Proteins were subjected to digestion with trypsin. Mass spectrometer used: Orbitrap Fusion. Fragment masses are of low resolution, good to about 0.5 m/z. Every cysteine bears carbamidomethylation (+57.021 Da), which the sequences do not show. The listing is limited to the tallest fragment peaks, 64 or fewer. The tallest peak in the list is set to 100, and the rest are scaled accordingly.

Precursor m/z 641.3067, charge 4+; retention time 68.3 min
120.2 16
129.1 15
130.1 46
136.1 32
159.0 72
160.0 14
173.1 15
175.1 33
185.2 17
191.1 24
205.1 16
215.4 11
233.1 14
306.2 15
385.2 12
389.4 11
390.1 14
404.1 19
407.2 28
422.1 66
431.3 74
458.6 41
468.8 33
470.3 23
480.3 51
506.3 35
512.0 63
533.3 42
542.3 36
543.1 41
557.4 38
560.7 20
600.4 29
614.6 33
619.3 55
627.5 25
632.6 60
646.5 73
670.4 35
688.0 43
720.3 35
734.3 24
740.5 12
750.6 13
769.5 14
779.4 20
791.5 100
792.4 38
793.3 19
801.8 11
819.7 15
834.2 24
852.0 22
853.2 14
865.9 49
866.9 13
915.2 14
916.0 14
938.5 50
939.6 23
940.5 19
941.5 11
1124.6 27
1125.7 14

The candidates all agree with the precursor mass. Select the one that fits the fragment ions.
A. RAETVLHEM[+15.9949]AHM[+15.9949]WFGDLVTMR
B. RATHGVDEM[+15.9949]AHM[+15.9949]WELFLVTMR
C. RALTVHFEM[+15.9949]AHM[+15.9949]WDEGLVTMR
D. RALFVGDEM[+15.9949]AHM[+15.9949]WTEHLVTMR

A: RAETVLHEM[+15.9949]AHM[+15.9949]WFGDLVTMR. In terms of matched b and y ions, the counts are 25 for A, 9 for B, 7 for C and 6 for D.

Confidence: 0.99
Labelled peaks:
mz,ion
175.1,y1
306.2,y2
407.2,y3
506.3,y4
619.3,y5
734.3,y6
791.5,y7
938.5,y8
1124.6,y9
740.5,y12^2
543.1,y13^3
557.4,b5
670.4,b6
468.8,b8^2
646.5,b11^2
431.3,b11^3
720.3,b12^2
480.3,b12^3
915.2,b15^2
390.1,y3-17
627.5,y10-18^2
129.1,a1
542.3,b9^2 or b13^3
779.4,y19^3 or a7
159.0,imm(W)
792.4,y7+i
939.6,y8+i
1125.7,y9+i